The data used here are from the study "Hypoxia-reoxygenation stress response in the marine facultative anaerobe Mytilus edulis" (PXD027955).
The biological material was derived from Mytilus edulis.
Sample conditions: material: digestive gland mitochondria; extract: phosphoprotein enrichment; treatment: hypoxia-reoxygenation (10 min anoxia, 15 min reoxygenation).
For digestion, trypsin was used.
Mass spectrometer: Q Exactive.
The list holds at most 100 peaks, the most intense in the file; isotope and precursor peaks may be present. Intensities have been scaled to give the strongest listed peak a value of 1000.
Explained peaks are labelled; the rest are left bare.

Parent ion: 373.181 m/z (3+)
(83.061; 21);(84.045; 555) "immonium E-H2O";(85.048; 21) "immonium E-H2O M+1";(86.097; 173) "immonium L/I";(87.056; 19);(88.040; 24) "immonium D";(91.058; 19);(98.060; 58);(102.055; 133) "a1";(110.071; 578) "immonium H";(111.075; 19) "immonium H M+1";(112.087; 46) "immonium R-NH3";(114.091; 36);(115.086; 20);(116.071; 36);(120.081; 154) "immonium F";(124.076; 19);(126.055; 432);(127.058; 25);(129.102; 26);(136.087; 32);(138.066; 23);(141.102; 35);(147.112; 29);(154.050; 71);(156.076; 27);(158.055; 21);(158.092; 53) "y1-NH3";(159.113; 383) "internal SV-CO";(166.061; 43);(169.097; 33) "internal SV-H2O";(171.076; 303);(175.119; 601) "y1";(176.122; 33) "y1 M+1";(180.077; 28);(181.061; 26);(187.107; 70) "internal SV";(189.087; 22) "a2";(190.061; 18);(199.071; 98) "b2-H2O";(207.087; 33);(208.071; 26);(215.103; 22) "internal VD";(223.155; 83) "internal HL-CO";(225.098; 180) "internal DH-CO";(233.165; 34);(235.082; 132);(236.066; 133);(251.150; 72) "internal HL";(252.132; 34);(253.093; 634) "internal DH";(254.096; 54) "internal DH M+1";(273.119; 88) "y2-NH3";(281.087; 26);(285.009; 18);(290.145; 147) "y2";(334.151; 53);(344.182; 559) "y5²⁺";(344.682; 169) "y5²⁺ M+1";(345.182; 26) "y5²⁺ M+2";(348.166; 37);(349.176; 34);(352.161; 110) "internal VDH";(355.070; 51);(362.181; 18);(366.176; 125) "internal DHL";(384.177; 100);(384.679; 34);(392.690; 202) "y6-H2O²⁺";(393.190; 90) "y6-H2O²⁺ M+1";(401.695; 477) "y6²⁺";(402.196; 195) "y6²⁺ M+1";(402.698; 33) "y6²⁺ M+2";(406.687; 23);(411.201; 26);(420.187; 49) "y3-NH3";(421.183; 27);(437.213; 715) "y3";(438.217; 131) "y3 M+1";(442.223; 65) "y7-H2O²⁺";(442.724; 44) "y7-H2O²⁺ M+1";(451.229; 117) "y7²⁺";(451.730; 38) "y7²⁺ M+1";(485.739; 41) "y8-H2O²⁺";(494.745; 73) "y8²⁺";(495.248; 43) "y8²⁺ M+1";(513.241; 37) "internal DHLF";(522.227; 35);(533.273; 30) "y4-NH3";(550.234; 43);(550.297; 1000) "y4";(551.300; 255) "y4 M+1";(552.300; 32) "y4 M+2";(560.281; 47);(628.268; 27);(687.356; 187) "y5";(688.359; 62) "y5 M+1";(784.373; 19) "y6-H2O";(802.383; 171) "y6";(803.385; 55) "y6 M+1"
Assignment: ESVDHLFDR
Estimated probability: 99%
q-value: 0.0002
Protein: Synaptic vesicle membrane protein VAT-1,Synaptic vesicle membrane protein VAT-1 homolog-like,Synaptic vesicle membrane protein VAT-1 homolog (MEDL_63081, A0A8S3VCN7)
Position in protein: 138-146
Neutral mass: 1116.521 Da
Order not shown by the fragments: none